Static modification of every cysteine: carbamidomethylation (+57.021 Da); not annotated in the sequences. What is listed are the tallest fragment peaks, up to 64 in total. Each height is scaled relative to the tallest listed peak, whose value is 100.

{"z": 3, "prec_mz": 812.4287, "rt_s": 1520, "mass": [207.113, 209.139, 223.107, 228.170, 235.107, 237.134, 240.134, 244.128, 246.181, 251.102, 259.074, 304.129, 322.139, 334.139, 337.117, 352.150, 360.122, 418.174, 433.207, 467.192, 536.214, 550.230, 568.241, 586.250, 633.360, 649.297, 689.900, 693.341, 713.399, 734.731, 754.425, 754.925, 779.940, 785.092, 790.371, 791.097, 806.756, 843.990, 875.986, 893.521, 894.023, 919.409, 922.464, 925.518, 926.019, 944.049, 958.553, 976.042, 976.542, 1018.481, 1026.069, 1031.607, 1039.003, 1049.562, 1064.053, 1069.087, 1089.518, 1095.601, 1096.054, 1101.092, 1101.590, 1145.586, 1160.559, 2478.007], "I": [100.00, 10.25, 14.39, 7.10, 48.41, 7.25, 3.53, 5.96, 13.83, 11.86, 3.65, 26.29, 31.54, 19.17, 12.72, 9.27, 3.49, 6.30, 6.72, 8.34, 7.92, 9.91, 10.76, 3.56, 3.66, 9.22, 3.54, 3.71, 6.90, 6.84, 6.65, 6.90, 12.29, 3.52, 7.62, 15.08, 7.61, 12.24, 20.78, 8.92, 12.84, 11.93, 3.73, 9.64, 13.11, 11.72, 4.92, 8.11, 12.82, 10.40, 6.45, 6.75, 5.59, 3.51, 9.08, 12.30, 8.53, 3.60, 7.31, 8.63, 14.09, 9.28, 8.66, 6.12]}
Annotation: 246.181 = y2; 958.553 = y9; 1095.601 = y10; 633.360 = y12++; 689.900 = y13++; 754.425 = y14++; 875.986 = y16++; 925.518 = y17++; 976.042 = y18++; 1101.092 = y20++; 235.107 = b2; 322.139 = b3; 586.250 = b5; 1039.003 = b19++; 228.170 = y2-H2O; 1031.607 = y10-CH4SO; 843.990 = y16-CH4SO++; 893.521 = y17-CH4SO++; 944.049 = y18-CH4SO++; 1069.087 = y20-CH4SO++; 304.129 = b3-H2O; 467.192 = b4-H2O; 568.241 = b5-H2O; 207.113 = a2; 791.097 = p-CH4SO+++; 806.756 = p-NH3+++; 223.107 = SY-CO internal; 244.128 = KD internal; 251.102 = SY internal; 334.139 = SYT-H2O internal; 352.150 = SYT internal; 754.925 = y14++ isotope; 894.023 = y17-CH4SO++ isotope; 926.019 = y17++ isotope; 976.542 = y18++ isotope; 1101.590 = y20++ isotope
Interpretation: SFSYTVKDELGIHARPAGM(+15.99)LVK
Match confidence: very strong, 99%
Mods: oxidation on M19
Chemical formula: C109H175N29O32S
Calculated monoisotopic mass: 2434.2679 Da
Error: -1.5 ppm
Matched intensity: 72%
Bonds covered: 12 of 21
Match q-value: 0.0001
Protein match: Phosphocarrier protein HPr (ptsH_2, C7GD81)
Organism: Roseburia intestinalis
Precursor neutral mass: 2434.264 Da
Order not fixed by the main ion series: S1-F2, K7-D8, G11-I12, A14-M19, V21-K22

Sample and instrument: Organism of origin: Roseburia intestinalis L1-82. The sample: strain: L1-82; genome: PRJNA30005; medium: YCFA with 0.5% glucose; time: mid-exponential phase. The digest was prepared with trypsin. Spectra were recorded on Q Exactive using HCD fragmentation.